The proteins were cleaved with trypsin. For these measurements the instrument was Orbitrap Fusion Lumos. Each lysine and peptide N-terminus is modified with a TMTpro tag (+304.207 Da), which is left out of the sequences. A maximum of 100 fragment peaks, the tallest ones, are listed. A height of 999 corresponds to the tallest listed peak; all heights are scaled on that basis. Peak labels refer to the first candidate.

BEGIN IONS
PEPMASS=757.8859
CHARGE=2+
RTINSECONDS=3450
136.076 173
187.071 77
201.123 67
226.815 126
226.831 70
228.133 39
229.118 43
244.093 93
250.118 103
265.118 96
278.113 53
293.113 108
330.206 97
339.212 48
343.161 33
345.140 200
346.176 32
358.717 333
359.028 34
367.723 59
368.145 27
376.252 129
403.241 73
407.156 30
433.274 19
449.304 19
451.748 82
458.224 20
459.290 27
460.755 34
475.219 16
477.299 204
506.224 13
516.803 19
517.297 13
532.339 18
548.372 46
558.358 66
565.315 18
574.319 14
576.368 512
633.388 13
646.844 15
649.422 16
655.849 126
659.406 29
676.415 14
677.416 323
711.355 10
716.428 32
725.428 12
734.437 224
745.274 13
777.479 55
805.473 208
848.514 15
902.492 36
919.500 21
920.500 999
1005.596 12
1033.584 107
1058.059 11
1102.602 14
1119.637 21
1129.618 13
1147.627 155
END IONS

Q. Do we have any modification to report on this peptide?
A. No.

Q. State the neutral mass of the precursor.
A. Neutral mass = 2 × (m/z − 1.00728) = 1513.757 Da.

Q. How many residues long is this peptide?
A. Residue count: 12.

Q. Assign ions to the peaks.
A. 136.076: imm. Y, 187.071: y2-H2O, 201.123: TV internal, 228.133: LN internal, 229.118: DL internal, 244.093: GAD internal, 250.118: NY-CO internal, 265.118: YE-CO internal, 278.113: NY internal, 293.113: YE internal, 343.161: DLN internal, 345.140: TGAD internal, 368.145: y3, 376.252: b1, 407.156: NYE internal, 449.304: a2, 459.290: b2-H2O, 477.299: b2, 506.224: DLNY internal, 548.372: a3, 558.358: b3-H2O, 576.368: b3, 649.422: a4, 659.406: b4-H2O, 677.416: b4, 716.428: b5-H2O, 734.437: b5, 777.479: a6, 805.473: b6, 902.492: b7-H2O, 920.500: b7, 1005.596: a8, 1033.584: b8, 1119.637: a9, 1129.618: b9-H2O, 1147.627: b9

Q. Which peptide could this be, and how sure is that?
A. ATVTGADLNYEG [99%]